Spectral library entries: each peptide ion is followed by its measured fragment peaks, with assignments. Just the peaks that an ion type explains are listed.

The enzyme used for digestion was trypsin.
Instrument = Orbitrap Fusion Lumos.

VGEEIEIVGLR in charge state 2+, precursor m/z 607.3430
102.05 (463) "immonium E",
129.10 (331) "a2",
157.10 (999) "b2",
175.12 (619) "y1",
258.14 (138) "a3",
286.14 (527) "b3",
288.20 (599) "y2",
316.11 (617) "internal GEE",
345.22 (708) "y3",
354.17 (107) "internal EEI-H2O",
372.18 (130) "internal EEI",
387.19 (99) "a4",
397.17 (94) "b4-H2O",
415.18 (344) "b4",
429.20 (102) "internal GEEI",
444.29 (525) "y4",
557.38 (466) "y5",
686.42 (969) "y6",
799.50 (421) "y7",
928.55 (288) "y8",
1057.59 (78) "y9",
1114.61 (362) "y10"
Estimated probability: 0.99